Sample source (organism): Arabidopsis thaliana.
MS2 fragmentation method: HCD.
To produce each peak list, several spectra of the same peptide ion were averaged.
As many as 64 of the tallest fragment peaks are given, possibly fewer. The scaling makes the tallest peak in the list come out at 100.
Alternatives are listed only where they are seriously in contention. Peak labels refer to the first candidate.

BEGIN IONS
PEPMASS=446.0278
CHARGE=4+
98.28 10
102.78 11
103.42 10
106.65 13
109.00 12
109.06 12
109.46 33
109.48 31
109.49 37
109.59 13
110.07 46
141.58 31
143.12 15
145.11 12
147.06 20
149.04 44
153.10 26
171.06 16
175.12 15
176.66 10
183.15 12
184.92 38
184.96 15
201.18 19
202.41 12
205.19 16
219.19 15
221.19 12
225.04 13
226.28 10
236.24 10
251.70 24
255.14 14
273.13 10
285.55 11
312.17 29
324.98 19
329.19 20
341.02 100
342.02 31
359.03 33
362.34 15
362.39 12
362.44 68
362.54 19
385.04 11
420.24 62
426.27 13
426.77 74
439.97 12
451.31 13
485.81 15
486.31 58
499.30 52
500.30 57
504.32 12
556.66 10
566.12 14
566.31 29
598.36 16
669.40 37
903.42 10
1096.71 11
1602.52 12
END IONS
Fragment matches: y1 175.12 | y2-NH3 255.14 | y3-NH3 312.17 | y3 329.19 | b1 420.24 | b2++ 426.77 | y5 499.30 | b3++ 500.30 | y6 598.36 | y7 669.40
Top hit: (+304.21)-DK(+304.21)FIAVGLGPR
Reliability: 99%
Alternative assignments: none
Elemental formula: C68[13C]14H137N21[15N]2O20
Calculated monoisotopic mass: 1780.0821 Da
Matched intensity: 25%
Bond coverage: 8 of 10
From protein: Thylakoid lumenal 29 kDa protein, chloroplastic (TL29, P82281)
Location: 257-267
Species: Arabidopsis thaliana
Stretches of unproven order: G7-L8, G9-P10